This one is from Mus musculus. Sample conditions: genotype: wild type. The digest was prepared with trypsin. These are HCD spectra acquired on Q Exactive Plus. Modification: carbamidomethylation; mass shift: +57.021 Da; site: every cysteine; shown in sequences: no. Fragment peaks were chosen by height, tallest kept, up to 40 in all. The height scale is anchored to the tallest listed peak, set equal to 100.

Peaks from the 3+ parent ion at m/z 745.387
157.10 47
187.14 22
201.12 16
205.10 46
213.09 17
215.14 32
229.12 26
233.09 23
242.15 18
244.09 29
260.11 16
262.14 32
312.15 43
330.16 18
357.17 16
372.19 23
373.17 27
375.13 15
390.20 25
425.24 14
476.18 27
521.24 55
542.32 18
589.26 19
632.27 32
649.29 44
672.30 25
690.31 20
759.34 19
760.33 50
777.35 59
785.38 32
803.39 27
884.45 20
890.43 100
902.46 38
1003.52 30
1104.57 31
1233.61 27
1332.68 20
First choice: TMQDITLVVETLLQQMQDK
Estimated probability: 0.99
Mods: none
Theoretical neutral mass: 2233.1334 Da
From protein: Heat shock factor-binding protein 1 (Hsbp1, Q9CQZ1)
Protein positions: 8-26
Protein's organism: Mus musculus
Peak assignments:
157.10 47 none
187.14 22 int(IT-CO)
201.12 16 int(DI-CO)
205.10 46 a2
213.09 17 none
215.14 32 int(IT)
229.12 26 int(DI)
233.09 23 b2
242.15 18 int(LQ)
244.09 29 int(QD)
260.11 16 int(MQ)
262.14 32 y2
312.15 43 int(DIT-H2O)
330.16 18 int(DIT)
357.17 16 int(QDI)
372.19 23 y3-H2O
373.17 27 y3-NH3
375.13 15 int(MQD)
390.20 25 y3
425.24 14 none
476.18 27 b4
521.24 55 y4
542.32 18 none
589.26 19 b5
632.27 32 y5-NH3
649.29 44 y5
672.30 25 b6-H2O
690.31 20 b6
759.34 19 y6-H2O
760.33 50 y6-NH3
777.35 59 y6
785.38 32 b7-H2O
803.39 27 b7
884.45 20 b8-H2O
890.43 100 y7
902.46 38 b8
1003.52 30 y8
1104.57 31 y9
1233.61 27 y10
1332.68 20 y11